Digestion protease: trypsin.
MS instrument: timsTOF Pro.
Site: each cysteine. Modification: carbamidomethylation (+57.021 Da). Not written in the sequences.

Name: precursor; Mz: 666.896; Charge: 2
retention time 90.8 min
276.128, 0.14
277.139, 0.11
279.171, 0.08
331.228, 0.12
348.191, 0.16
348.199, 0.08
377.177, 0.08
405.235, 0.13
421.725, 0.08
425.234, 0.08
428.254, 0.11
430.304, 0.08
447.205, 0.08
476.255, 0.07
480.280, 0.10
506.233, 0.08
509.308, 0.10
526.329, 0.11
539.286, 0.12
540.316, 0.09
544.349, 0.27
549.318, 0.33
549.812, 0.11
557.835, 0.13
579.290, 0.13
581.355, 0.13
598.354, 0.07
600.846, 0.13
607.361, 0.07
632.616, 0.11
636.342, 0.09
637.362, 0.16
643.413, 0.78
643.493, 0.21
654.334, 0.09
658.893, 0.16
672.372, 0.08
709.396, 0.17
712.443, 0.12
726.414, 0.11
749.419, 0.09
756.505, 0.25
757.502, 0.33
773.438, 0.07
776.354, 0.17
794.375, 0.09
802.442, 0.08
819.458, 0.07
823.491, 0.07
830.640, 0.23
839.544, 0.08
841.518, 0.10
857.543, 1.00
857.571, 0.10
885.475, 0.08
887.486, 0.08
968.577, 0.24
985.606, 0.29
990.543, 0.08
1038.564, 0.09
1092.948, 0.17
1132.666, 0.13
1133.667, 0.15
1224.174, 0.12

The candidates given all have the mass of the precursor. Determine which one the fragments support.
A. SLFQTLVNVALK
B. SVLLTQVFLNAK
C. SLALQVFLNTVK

A, that is, SLFQTLVNVALK.

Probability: 0.99
Explained peaks:
331.228 y3
348.191 b3
430.304 y4
476.255 b4
544.349 y5
557.835 y10-H2O++
643.413 y6
672.372 b6-H2O
756.505 y7
839.544 y8-H2O
857.543 y8
885.475 b8-H2O
968.577 y9-NH3
985.606 y9
1132.666 y10
1133.667 y10 iso1